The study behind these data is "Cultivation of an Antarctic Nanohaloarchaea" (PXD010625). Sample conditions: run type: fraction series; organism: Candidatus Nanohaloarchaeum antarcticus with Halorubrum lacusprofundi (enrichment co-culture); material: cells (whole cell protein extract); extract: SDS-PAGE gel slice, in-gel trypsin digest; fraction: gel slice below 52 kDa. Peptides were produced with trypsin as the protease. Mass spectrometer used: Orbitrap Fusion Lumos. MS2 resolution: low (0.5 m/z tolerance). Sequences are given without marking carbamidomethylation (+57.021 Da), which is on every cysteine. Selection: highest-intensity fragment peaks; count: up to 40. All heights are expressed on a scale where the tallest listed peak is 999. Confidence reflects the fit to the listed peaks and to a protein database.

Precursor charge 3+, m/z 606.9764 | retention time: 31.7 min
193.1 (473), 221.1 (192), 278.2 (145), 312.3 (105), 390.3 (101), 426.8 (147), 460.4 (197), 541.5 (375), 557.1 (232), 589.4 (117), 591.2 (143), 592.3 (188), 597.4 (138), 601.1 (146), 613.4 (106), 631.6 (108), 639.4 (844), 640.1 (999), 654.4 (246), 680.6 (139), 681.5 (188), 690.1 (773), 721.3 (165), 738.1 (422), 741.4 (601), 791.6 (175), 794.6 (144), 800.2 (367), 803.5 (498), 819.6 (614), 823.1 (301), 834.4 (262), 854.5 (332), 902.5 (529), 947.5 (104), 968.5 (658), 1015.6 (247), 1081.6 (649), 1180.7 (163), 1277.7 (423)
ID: GYGYTPVLNLSGHGVER
ID confidence: 0.99
Chemical formula: C81H123N23O25 | Intensity explained: 59% | Backbone bonds with an ion: 13 of 16 | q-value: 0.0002 | Neutral mass: 1817.907 Da | Stretches of unproven order: G1-Y2, G14-E16
Matched peaks:
y4: 460.4
y5 +H: 597.4
y6 +G: 654.4
y7 +S: 741.4
y8 +L: 854.5
y9 +N: 968.5
y10 +L: 1081.6
y10(2+): 541.5
y11 +V: 1180.7
y11(2+): 591.2
y12 +P: 1277.7
y12(2+): 639.4
y13(2+) +T: 690.1
y15(2+) +GY: 800.2
b2 +GY: 221.1
b3 +G: 278.2
b13(2+): 680.6
b16(2+) +GVE: 823.1
b7-17: 721.3
b9-18: 947.5
a2: 193.1
p-18(3+): 601.1